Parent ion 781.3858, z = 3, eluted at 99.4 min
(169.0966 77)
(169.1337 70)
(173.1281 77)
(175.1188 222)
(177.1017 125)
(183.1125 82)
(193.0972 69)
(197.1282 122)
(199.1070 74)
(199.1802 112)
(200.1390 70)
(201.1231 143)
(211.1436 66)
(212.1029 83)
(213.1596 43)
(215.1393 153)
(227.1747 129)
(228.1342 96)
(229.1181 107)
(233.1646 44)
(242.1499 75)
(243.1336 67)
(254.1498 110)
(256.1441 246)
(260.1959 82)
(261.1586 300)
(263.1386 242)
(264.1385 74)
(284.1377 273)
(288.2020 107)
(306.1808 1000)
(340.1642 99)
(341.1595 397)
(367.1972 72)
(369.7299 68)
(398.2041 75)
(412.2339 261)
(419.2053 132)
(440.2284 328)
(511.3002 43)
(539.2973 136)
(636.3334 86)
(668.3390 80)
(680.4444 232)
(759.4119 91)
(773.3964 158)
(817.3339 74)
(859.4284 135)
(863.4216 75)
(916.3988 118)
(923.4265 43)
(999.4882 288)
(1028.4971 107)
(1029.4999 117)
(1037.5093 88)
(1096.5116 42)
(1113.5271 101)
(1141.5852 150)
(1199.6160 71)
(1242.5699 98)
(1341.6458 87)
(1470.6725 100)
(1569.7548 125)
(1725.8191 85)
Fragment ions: 260.20 = y2+, 636.33 = y5+, 999.49 = y8+, 1113.53 = y9+, 1242.57 = y10+, 1341.65 = y11+, 1470.67 = y12+, 863.42 = y15++, 773.40 = b6+, 1569.75 = b13+, 1096.51 = y9-NH3+, 306.18 = a2+, 341.16 = int(PWG), 440.23 = int(PWGV), 539.30 = int(PWGVV), 668.34 = int(PWGVVE)
Top candidate: [Carbamidomethyl]-LYPWGVVEVENPEHNDFLK (prob. 0.65); another sequence or form (prob. 0.35)

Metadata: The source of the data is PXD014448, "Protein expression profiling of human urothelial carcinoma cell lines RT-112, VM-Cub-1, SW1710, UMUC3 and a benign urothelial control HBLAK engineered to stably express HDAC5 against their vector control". Taxon: Homo sapiens. Sample details: strain: UM-UC-3; material: cultured cells; genotype: empty vector control; health: urothelial carcinoma; medium: DMEM GlutaMAX with 10% fetal calf serum. Proteins were subjected to digestion with trypsin. Instrument and fragmentation method: Q Exactive, HCD.